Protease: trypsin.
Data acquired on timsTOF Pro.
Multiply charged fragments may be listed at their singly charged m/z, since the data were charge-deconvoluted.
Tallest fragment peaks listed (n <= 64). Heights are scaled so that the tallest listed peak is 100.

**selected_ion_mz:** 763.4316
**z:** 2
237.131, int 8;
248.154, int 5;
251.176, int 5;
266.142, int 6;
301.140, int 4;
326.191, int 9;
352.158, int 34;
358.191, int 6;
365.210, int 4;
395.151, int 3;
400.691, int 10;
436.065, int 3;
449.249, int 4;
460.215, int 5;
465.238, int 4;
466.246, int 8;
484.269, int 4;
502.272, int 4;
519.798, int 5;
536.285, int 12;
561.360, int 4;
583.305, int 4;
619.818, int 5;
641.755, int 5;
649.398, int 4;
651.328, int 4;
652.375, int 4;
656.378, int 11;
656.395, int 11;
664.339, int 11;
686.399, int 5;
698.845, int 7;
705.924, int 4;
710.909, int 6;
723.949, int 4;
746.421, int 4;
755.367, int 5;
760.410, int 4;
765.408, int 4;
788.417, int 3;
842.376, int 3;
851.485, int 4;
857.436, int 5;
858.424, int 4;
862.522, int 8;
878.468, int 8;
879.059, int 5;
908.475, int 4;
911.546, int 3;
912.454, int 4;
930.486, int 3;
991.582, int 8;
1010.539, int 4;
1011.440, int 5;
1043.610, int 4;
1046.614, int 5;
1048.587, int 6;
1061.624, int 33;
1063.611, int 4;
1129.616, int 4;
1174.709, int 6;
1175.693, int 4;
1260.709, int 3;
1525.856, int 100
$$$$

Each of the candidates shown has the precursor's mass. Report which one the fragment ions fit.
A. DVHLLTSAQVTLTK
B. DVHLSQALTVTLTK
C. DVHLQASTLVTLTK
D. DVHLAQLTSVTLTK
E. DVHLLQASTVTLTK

The answer is D, DVHLAQLTSVTLTK. Match counts for b and y ions: 8 for A, 8 for B, 10 for C, 12 for D and 8 for E.

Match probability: 99%
Peak identities:
  352.16 b3
  465.24 b4
  536.29 b5
  561.36 y5
  583.31 b11²⁺
  656.38 y12²⁺
  664.34 b6
  705.92 y13²⁺
  760.41 b7-NH3
  862.52 y8
  878.47 b8
  1043.61 y10-H2O
  1061.62 y10
  1174.71 y11
  1260.71 b12-H2O
  1525.86 parent